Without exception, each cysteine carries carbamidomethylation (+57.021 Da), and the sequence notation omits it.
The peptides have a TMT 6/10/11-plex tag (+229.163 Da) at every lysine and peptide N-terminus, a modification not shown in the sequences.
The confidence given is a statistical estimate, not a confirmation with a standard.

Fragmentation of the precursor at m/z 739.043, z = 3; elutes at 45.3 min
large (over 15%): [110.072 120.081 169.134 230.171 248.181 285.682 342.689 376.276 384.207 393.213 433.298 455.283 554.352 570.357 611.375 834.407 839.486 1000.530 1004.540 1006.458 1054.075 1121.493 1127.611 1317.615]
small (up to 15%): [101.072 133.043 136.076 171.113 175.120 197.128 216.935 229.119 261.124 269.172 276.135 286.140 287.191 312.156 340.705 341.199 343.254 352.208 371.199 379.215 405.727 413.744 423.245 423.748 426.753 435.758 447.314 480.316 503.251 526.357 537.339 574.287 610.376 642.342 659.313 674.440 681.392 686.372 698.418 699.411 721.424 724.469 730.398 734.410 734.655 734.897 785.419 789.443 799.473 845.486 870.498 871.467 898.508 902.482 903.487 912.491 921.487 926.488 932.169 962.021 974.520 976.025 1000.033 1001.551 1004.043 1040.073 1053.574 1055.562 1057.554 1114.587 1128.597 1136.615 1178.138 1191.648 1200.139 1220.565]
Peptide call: IHGM[Oxidation]TIPVDGDYFTFTR
Certainty: very strong
Modifications: oxidation on M4
Explained intensity: 32%
Protein match: Retinal dehydrogenase 2 (Aldh1a2, Q63639)
Protein positions: 157-173
Protein's organism: Rattus norvegicus
Measured neutral mass: 2214.107 Da
Residues the ladder does not order: G10-D11, Y12-T16
Peak assignments: 175.120 (y1 +R); 834.407 (y6); 1006.458 (y8 +GD); 1121.493 (y9 +D); 1220.565 (y10 +V); 1317.615 (y11 +P); 659.313 (y11++); 343.254 (b1 +I); 480.316 (b2 +H); 537.339 (b3 +G); 269.172 (b3++); 342.689 (b4++ +M[Oxidation]); 785.419 (b5 +T); 393.213 (b5++); 898.508 (b6 +I); 721.424 (b5-CH4SO); 384.207 (b5-H2O++); 1191.648 (b9-H2O); 312.156 (internal PVD); 110.072 (imm(H)); 120.081 (imm(F)); 136.076 (imm(Y)); 230.171 (intact tag)

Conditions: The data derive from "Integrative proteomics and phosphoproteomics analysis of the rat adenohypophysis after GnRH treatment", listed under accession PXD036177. Species sampled: Rattus norvegicus. Sample details: material: adenohypophysis; multiplexed conditions: negative control and GnRH (gonadorelin) treated. Enzymatic digestion was performed using trypsin. Fragment spectra were generated by HCD and measured on Q Exactive HF.